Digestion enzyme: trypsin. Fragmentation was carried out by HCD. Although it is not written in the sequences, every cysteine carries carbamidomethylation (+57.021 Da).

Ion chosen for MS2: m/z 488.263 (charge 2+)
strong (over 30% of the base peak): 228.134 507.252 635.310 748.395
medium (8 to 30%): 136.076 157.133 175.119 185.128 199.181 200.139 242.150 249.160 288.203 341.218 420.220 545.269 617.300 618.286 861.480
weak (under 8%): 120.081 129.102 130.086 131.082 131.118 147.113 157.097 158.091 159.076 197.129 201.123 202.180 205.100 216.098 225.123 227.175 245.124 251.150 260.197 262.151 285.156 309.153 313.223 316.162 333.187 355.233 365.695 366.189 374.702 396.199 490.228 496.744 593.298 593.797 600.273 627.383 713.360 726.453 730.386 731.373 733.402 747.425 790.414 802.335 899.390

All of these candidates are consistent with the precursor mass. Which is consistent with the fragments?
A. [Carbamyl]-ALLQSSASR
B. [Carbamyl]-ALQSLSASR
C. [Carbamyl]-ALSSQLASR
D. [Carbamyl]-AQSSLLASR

A

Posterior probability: 99%
Assignments:
131.082	int. SA-CO
158.091	y1-NH3
159.076	int. SA
175.119	y1
199.181	int. LL-CO
200.139	a2
216.098	int. QS
227.175	int. LL
228.134	b2
242.150	int. LQ
245.124	y2-NH3
262.151	y2
309.153	y6-H2O^2
313.223	a3
316.162	y3-NH3
333.187	y3
341.218	b3
355.233	int. LLQ
365.695	y7-H2O^2
366.189	y7-NH3^2
374.702	y7^2
420.220	y4
490.228	y5-NH3
507.252	y5
617.300	y6-H2O
618.286	y6-NH3
635.310	y6
730.386	y7-H2O
731.373	y7-NH3
748.395	y7
861.480	y8